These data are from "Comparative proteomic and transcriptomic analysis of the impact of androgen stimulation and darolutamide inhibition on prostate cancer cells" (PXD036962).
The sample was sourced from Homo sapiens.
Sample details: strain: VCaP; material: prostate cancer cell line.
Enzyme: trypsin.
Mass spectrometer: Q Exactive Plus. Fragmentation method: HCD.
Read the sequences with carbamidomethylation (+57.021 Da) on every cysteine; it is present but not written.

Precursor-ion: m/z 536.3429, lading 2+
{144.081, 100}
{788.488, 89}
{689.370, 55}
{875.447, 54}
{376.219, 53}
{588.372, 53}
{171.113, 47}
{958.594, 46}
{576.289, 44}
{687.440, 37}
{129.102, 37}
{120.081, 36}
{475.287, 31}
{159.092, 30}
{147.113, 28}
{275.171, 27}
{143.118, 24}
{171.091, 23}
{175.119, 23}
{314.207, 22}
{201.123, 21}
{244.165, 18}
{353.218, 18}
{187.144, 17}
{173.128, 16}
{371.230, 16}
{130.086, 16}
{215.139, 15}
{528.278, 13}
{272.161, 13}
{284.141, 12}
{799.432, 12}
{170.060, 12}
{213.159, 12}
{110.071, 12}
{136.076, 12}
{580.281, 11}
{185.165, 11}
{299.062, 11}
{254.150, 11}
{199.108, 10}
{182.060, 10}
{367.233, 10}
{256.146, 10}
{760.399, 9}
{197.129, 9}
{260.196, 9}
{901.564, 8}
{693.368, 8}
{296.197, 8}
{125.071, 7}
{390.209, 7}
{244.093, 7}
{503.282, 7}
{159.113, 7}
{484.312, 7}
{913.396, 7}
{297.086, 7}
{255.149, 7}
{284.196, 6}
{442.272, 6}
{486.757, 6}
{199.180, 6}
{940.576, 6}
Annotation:
y1-H2O 129.102
y1-NH3 130.086
a2 143.118
y1 147.113
b2 171.113
y2-NH3 201.123
int GIT-H2O 254.150
int GIT 272.161
y3 275.171
b3 284.196
int ITV-H2O 296.197
int ITV 314.207
b4-H2O 367.233
int GITV 371.230
y4 376.219
y5 475.287
b5 484.312
y6 588.372
y7 687.440
y8 788.488
y9 901.564
y10-H2O 940.576
y10 958.594
Call: IGITVLVTGAK - 99%
Chemical formula: C49H90N12O14 | Calculated monoisotopic mass: 1070.6699 Da | Intensity explained: 47% | Bond coverage: 9 of 10 | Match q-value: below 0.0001
Probable co-eluting peptide: TPWLWNTR/2 at m/z 537.28, with y1 175.119, b2 199.108, y3 390.209, y4 576.289, y5 689.370, y6 875.447